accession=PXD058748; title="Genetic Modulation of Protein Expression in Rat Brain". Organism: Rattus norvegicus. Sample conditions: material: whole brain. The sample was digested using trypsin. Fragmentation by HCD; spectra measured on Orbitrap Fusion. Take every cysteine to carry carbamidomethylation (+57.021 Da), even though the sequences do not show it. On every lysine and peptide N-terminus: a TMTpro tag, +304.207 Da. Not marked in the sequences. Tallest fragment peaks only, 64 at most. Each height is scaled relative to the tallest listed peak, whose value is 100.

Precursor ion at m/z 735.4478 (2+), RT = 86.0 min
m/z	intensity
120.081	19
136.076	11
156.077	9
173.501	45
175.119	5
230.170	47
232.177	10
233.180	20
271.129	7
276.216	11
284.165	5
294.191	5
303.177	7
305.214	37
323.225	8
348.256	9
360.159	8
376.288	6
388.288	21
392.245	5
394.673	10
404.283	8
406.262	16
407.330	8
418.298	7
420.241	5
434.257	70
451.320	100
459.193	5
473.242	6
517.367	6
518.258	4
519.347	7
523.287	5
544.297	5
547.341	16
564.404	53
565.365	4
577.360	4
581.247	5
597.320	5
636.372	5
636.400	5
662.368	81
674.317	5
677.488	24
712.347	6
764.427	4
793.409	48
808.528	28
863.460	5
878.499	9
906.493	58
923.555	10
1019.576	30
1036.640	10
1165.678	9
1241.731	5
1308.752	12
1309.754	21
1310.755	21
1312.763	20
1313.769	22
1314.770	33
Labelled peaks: 305.214 = whole tag, 360.159 = internal IDM, 406.262 = a1, 434.257 = b1, 451.320 = y1, 473.242 = internal IDML, 519.347 = a2, 547.341 = b2, 564.404 = y2, 662.368 = b3, 677.488 = y3, 793.409 = b4, 808.528 = y4, 878.499 = a5, 906.493 = b5, 923.555 = y5, 1019.576 = b6, 1036.640 = y6
Plausible peptides: {"EIDMLLK": "secure, 98%"}
Calculated mass: 1468.8820 Da; Precursor mass error: -0.7 ppm; Intensity explained: 55%; Bonds covered: 6 of 6; Protein match: Programmed cell death protein 4 (Pdcd4, Q9JID1)